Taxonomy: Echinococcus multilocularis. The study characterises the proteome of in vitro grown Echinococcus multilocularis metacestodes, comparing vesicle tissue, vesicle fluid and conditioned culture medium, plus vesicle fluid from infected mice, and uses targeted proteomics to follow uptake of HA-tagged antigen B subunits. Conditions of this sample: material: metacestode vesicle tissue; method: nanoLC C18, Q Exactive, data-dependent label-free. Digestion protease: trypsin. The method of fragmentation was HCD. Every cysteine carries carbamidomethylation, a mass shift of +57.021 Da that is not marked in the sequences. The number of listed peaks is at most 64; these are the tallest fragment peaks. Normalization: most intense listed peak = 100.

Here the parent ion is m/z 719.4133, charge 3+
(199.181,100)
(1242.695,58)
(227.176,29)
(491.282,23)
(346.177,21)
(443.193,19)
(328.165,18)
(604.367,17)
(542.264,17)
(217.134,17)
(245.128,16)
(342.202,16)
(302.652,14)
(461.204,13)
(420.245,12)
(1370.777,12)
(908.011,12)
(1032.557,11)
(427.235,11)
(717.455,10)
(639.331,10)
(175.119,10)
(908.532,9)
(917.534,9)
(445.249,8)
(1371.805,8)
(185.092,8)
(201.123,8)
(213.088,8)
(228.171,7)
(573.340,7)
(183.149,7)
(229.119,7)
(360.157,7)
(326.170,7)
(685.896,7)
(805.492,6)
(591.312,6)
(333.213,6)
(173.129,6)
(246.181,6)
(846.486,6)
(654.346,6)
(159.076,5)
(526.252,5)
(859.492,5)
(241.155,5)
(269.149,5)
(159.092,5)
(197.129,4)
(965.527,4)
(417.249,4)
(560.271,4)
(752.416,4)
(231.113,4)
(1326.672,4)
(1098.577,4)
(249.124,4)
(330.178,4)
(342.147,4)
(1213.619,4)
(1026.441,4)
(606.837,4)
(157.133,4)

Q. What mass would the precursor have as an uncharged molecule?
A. 2155.218 Da [(m/z − 1.00728) × 3].

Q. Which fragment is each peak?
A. 246.18 y2 +VK | 333.21 y3 +S | 420.25 y4 +S | 491.28 y5 +A | 604.37 y6 +I | 717.46 y7 +L | 846.49 y8 +E | 917.53 y9 +A | 1032.56 y10 +D | 1242.70 y12 +PI | 1370.78 y13 +K | 685.90 y13(2+) | 859.49 y16(2+) +FTV | 908.01 y17(2+) +P | 965.53 y18(2+) +D | 227.18 b2 +II | 342.20 b3 +D | 228.17 y2-H2O | 199.18 a2 | 159.08 int AS | 173.13 int TV-CO | 185.09 int DP-CO | 201.12 int TV | 213.09 int DP | 217.13 int PF-CO | 229.12 int ID | 231.11 int FT-H2O | 245.13 int PF | 249.12 int FT | 326.17 int IDP | 328.17 int PFT-H2O | 346.18 int PFT | 360.16 int DPF | 461.20 int DPFT | 526.25 int PIDAE | 573.34 int PFTVK | 639.33 int PIDAEL

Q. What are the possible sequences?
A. IIDPFTVKPIDAELIASSVK [99%]